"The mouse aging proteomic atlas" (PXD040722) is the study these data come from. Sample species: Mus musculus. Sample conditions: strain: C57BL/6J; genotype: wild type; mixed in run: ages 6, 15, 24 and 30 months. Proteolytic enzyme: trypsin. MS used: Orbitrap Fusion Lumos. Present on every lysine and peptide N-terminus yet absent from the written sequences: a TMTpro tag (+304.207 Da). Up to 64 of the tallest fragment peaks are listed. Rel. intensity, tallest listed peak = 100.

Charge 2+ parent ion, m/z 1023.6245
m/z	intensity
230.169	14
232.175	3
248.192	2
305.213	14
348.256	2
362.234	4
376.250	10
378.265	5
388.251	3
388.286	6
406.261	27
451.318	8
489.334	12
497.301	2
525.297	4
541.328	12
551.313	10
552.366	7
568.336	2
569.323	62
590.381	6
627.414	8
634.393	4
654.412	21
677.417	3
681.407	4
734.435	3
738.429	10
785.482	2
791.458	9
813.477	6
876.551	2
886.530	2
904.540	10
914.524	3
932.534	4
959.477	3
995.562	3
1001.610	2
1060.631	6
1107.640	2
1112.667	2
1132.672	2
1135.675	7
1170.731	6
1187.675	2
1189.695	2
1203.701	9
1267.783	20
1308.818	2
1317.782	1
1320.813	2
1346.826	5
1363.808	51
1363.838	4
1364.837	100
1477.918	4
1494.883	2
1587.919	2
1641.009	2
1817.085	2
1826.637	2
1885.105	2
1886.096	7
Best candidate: TYIPPKGETK (99%)
Modifications: only the fixed ones | Elemental formula: C76[13C]21H159N15[15N]6O25 | Monoisotopic mass: 2045.2343 Da | Intensity explained: 61% | Cleavages seen: 9 of 9 | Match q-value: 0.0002 | Protein match: High mobility group protein B1 (Hmgb1, P63158) | Organism: Mus musculus | Neutral mass: 2045.234 Da | Stretches of unproven order: none
Ion assignments:
230.169	14	none
232.175	3	none
248.192	2	none
305.213	14	cleaved tag
348.256	2	none
362.234	4	none
376.250	10	none
378.265	5	a1
388.251	3	none
388.286	6	none
406.261	27	b1
451.318	8	y1
489.334	12	none
497.301	2	none
525.297	4	none
541.328	12	a2
551.313	10	b2-H2O
552.366	7	y2
568.336	2	none
569.323	62	b2
590.381	6	none
627.414	8	int(PPK)
634.393	4	y6++
654.412	21	a3
677.417	3	none
681.407	4	y3
734.435	3	none
738.429	10	y4
785.482	2	none
791.458	9	none
813.477	6	int(PPKGE)
876.551	2	none
886.530	2	none
904.540	10	none
914.524	3	int(PPKGET)
932.534	4	none
959.477	3	none
995.562	3	none
1001.610	2	none
1060.631	6	none
1107.640	2	none
1112.667	2	none
1132.672	2	none
1135.675	7	none
1170.731	6	y5
1187.675	2	none
1189.695	2	none
1203.701	9	none
1267.783	20	y6
1308.818	2	b6
1317.782	1	none
1320.813	2	none
1346.826	5	y7-H2O
1363.808	51	none
1363.838	4	none
1364.837	100	y7
1477.918	4	y8
1494.883	2	b8
1587.919	2	none
1641.009	2	none
1817.085	2	none
1826.637	2	none
1885.105	2	none
1886.096	7	none